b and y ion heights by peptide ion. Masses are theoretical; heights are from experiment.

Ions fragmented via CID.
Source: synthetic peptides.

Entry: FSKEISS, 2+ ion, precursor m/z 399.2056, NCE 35
193.082	3332 = y2
235.108	3332 = b2
346.684	4284 = b6++
363.203	6664 = b3
492.245	476 = b4
563.304	9999 = y5
605.329	6664 = b5
650.336	4284 = y6
692.361	9521 = b6

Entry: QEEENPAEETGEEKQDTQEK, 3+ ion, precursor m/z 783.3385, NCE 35
258.108	100 = b2
438.725	300 = y7++
503.246	300 = y8++
505.262	1000 = y4
567.767	100 = y9++
596.278	500 = y10++
620.289	300 = y5
646.802	800 = y11++
711.323	900 = y12++
748.347	500 = y6
775.844	500 = y13++
811.363	500 = y14++
859.889	9999 = y15++
876.442	200 = y7
916.911	4299 = y16++
972.901	600 = b17++
981.432	1400 = y17++
1005.485	200 = y8
1036.930	500 = b18++
1045.953	2500 = y18++
1101.451	300 = b19++
1110.475	200 = y19++
1191.549	200 = y10

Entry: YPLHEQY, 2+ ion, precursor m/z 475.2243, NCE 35
182.081	2099 = y1
261.123	600 = b2
310.140	1000 = y2
320.658	500 = b5++
374.207	1200 = b3
384.687	3401 = b6++
393.693	9999 = y6++
439.182	400 = y3
511.266	1000 = b4
576.241	400 = y4
640.309	1200 = b5
689.325	1500 = y5
768.367	4399 = b6
786.378	1999 = y6

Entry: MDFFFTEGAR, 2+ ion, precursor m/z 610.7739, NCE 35
246.156	300 = y2
247.075	1899 = b2
267.138	300 = y5++
303.178	1500 = y3
394.143	3501 = b3
432.220	1700 = y4
487.740	1700 = y8++
533.268	5200 = y5
541.212	2400 = b4
545.254	200 = y9++
680.336	9999 = y6
688.280	2099 = b5
789.328	600 = b6
827.405	5800 = y7
918.370	1000 = b7
974.473	5000 = y8
975.392	1500 = b8
1046.429	500 = b9
1089.500	1300 = y9